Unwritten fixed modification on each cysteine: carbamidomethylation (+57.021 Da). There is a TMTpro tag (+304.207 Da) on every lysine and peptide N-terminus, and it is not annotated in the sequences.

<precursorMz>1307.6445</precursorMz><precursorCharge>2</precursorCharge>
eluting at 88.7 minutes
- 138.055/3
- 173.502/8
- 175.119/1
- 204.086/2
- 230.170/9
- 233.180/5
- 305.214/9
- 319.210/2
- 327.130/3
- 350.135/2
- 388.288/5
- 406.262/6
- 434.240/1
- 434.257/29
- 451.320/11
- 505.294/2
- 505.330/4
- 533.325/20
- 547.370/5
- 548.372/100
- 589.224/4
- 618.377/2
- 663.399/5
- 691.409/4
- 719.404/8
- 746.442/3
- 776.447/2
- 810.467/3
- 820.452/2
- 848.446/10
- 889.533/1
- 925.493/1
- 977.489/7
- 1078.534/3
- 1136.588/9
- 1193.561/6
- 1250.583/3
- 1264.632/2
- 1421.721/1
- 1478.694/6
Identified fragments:
y1 +K 451.320
y2 +P 548.372
y3 +D 663.399
y4 +F 810.467
y5 +D 925.493
y7 +PN 1136.588
y10 +GLD 1421.721
b1 +E 434.257
b2 +V 533.325
b3 +W 719.404
b4 +E 848.446
b5 +E 977.489
b6 +T 1078.534
b7 +D 1193.561
b8 +G 1250.583
b10 +LD 1478.694
a1 406.262
a2 505.330
a3 691.409
a4 820.452
internal DPN 327.130
internal PNDFD 589.224
cleaved tag 305.214
Suggested sequence: EVWEETDGLDPNDFDPK
Chance of being right: 99%
Elemental formula: C104[13C]14H174N22[15N]4O40
Precursor error: +0.5 ppm
Intensity explained: 82%
Bond coverage: 14 of 16
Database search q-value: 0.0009
From protein: Nucleobindin-2 (Nucb2, Q9JI85)

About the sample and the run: Sample origin: Rattus norvegicus. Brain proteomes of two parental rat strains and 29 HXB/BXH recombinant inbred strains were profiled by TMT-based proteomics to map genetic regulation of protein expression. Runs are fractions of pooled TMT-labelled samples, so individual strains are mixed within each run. Recorded for this sample: material: whole brain. Cleaved with trypsin. Run on Orbitrap Fusion, fragmented with HCD.